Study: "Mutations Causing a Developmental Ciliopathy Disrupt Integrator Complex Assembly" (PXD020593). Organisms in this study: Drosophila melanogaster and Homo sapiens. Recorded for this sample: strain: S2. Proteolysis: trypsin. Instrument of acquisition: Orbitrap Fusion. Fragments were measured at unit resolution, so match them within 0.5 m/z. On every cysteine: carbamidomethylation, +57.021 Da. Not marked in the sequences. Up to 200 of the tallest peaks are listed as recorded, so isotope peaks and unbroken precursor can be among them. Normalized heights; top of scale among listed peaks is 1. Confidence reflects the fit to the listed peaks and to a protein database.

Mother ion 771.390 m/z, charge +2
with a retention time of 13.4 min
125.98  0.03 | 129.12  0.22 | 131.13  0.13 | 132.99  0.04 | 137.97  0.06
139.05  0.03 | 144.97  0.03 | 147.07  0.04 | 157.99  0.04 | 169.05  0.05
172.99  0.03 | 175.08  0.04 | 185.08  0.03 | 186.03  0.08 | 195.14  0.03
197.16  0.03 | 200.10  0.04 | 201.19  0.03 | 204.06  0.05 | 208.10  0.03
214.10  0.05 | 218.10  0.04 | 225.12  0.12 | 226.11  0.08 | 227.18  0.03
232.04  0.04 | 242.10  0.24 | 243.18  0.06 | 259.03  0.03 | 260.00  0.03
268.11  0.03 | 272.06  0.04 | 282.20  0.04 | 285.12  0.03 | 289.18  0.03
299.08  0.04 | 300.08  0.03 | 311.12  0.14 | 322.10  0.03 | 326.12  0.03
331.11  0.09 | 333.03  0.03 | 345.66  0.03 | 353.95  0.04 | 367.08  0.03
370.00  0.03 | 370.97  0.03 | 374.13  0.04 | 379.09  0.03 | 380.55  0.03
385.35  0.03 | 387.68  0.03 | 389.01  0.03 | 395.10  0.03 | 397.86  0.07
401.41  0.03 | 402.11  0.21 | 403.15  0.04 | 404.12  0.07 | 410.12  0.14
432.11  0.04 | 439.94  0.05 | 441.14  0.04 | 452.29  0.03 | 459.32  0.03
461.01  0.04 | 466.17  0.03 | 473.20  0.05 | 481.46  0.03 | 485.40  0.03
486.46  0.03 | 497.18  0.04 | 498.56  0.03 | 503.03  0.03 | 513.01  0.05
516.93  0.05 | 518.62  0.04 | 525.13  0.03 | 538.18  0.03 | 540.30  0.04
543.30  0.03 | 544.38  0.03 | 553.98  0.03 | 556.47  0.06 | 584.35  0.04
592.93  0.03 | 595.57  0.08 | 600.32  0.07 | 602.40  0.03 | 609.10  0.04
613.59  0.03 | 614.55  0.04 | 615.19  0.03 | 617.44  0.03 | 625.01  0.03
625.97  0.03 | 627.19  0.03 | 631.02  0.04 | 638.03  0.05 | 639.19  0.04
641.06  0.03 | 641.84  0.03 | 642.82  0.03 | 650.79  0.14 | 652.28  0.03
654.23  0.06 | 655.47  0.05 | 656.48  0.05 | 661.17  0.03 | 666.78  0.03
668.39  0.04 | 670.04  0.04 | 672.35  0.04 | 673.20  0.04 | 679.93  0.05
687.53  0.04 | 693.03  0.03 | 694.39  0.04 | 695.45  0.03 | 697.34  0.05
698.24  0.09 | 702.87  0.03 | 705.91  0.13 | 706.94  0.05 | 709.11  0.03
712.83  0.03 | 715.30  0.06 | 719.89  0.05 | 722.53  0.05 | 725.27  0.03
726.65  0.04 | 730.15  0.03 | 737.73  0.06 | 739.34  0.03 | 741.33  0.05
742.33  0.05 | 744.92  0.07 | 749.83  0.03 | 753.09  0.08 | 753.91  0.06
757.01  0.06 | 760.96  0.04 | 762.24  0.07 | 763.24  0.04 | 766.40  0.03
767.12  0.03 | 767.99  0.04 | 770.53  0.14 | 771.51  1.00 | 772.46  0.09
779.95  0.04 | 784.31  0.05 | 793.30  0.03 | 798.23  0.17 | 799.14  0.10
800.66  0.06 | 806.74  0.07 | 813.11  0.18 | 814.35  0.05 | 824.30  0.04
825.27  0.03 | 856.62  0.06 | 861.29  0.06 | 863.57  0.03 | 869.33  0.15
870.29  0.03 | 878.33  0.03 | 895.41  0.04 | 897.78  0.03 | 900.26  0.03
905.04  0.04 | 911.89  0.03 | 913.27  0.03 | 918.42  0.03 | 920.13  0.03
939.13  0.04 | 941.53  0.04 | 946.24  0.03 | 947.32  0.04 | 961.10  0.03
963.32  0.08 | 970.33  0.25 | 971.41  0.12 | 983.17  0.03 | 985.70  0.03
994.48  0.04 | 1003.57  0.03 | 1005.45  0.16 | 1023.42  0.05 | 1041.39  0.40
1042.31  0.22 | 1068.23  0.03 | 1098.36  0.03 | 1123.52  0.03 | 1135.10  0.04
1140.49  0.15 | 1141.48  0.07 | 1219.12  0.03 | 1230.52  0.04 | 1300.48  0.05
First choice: LQCVATAGSHLGEAK
Estimated confidence: confident
Explained intensity: 26%
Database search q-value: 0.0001
Protein: Transcription initiation factor TFIID subunit 5 (Taf5, P49846)
Taxon: Drosophila melanogaster
Residues whose order the peaks leave open: L1-Q2, H10-L11, G12-E13
Assigned peaks: 147.07 y1, 214.10 a2, 218.10 y2, 225.12 b2-NH3, 242.10 b2, 374.13 a3, 402.11 b3, 403.15 b3 iso1, 404.12 y4, 473.20 a4, 650.79 y13++, 654.23 y6, 673.20 b6, 741.33 y7, 762.24 prec-H2O++, 784.31 b8-NH3, 798.23 y8, 799.14 y8 iso1, 869.33 y9, 970.33 y10, 971.41 y10 iso1, 1023.42 y11-H2O, 1041.39 y11, 1042.31 y11 iso1, 1123.52 y12-NH3, 1140.49 y12, 1141.48 y12 iso1, 1300.48 y13